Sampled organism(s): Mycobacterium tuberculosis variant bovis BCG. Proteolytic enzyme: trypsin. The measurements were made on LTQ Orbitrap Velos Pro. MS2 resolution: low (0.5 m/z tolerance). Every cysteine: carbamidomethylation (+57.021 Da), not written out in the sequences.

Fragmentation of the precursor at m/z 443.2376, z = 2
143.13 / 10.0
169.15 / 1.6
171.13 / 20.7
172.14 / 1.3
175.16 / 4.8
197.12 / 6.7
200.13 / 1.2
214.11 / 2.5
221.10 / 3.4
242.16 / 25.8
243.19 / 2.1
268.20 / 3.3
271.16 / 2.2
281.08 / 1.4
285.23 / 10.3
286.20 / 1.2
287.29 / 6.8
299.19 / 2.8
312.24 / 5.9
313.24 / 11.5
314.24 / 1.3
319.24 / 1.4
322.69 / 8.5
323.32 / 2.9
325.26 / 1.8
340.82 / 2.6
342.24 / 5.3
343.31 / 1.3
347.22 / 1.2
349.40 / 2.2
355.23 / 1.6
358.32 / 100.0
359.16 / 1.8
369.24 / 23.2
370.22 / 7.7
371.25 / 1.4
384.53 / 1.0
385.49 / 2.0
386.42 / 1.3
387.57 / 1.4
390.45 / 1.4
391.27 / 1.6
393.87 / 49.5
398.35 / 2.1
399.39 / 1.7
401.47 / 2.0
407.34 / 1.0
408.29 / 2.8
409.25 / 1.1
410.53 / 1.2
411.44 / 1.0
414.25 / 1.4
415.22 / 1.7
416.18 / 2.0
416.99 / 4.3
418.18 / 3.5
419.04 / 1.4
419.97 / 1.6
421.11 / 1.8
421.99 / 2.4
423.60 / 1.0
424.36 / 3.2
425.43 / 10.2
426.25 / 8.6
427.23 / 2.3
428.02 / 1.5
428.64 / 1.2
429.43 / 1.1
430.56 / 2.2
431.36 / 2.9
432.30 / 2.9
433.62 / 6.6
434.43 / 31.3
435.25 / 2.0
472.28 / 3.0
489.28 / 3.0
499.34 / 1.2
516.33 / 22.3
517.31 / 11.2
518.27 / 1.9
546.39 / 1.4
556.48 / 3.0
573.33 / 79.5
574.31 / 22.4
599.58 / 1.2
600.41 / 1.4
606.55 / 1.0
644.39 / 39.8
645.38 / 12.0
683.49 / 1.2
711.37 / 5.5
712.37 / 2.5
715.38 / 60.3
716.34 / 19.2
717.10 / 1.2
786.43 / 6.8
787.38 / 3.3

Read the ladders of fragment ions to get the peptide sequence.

The precursor sits at m/z 443.2376 with charge 2+, so the neutral mass is 884.461 Da.

y series, C-terminal end first, starting from the mass of water plus a proton (19.018):
y1 175.16: +156.14 = R
y2 312.24: +137.08 = H
y3 369.24: +57.00 = G
y4 516.33: +147.09 = F
y5 573.33: +57.00 = G
y6 644.39: +71.06 = A
y7 715.38: +70.99 = A
y8 786.43: +71.05 = A
The last y ion falls 99.04 short of MH+, which corresponds to V

b ladder as read from the N-terminus, with a proton (1.007) as the base:
b2 171.13: +170.12 = a gap that could be A + V, or G + L/I
b3 242.16: +71.03 = A
b4 313.24: +71.08 = A
b5 370.22: +56.98 = G
b6 517.31: +147.09 = F
b8 711.37: +194.06 = a gap that could be G + H, or P + P
Last b ion to MH+ minus water: 156.09 = R

The matched sequence, VAAAGFGHR, has a theoretical mass of 884.462 Da.

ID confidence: secure
Fragment assignments:
ion	m/z
a2	143.13
b2	171.13
y1	175.16
a3	214.11
b3	242.16
a4	285.23
y2	312.24
b4	313.24
y6(2+)	322.69
a5	342.24
y7(2+)	358.32
y3	369.24
b5	370.22
b5+i	371.25
y8(2+)	393.87
precursor-H2O(2+)	434.43
a6	489.28
y4	516.33
b6	517.31
b6+i	518.27
y5	573.33
y6	644.39
y6+i	645.38
b8	711.37
b8+i	712.37
y7	715.38
y7+i	716.34
y8	786.43
y8+i	787.38